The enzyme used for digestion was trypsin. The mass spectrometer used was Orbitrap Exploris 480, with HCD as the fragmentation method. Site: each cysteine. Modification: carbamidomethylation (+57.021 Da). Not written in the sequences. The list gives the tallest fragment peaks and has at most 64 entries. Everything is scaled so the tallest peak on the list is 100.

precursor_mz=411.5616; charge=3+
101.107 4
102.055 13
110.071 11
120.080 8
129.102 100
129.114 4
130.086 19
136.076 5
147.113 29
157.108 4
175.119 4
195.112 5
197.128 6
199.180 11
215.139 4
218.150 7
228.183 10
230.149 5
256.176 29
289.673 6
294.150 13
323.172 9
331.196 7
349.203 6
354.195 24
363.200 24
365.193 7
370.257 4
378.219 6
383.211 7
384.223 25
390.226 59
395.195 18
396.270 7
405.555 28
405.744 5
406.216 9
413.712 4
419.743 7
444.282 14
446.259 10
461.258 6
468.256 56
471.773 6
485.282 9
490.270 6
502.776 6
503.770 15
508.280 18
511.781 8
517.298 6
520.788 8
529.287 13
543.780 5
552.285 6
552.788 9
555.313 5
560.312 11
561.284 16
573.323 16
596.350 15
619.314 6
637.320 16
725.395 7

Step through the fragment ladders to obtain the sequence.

The 3+ precursor at m/z 411.5616 corresponds to a neutral mass of 1231.663 Da.

In the y series, reading runs from the C-terminus and begins at water plus a proton (19.018):
y1 147.113: +128.095 = K
y2 294.150: +147.037 = M(+15.99)
y3 395.195: +101.045 = T
y4 508.280: +113.085 = L/I
y5 637.320: +129.040 = E
From the last y ion to the whole peptide (MH+): 595.35 = an unassigned stretch

Reading the b ions from the N-terminus, with a proton (1.007) as the start:
b2 256.176: +255.169 = possibly R + V
b4 468.256: +212.080 = possibly D + P
b5 596.350: +128.094 = K
b6 725.395: +129.045 = E

The steps fix [255.169 Da][212.080 Da]KELTM[Oxidation]K, where a mass stands for residues that they leave open. Each L may be isoleucine.

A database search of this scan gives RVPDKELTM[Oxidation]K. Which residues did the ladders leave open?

255.169: RV, 255.170 by calculation
212.080: PD, 212.080 by calculation
Peptide mass: 1231.659 Da (calculated).

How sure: very strong, 99%
Labelled peaks: 101.107 = Imm-K; 102.055 = Imm-E; 120.080 = b2-NH3^2+; 129.102 = y1-H2O; 129.114 = a1; 130.086 = y1-NH3; 147.113 = y1; 197.128 = internal VP; 215.139 = internal LT; 228.183 = a2; 230.149 = y2-CH4SO; 256.176 = b2; 289.673 = b5-H2O^2+; 294.150 = y2; 331.196 = y3-CH4SO; 354.195 = b6-H2O^2+; 363.200 = b6^2+; 383.211 = y6^2+; 390.226 = precursor-CH4SO^3+; 395.195 = y3; 405.555 = precursor-H2O^3+; 419.743 = b7^2+; 444.282 = y4-CH4SO; 461.258 = b8-H2O^2+; 468.256 = b4; 490.270 = y4-H2O; 508.280 = y4; 543.780 = b9^2+; 573.323 = y5-CH4SO; 596.350 = b5; 619.314 = y5-H2O; 637.320 = y5; 725.395 = b6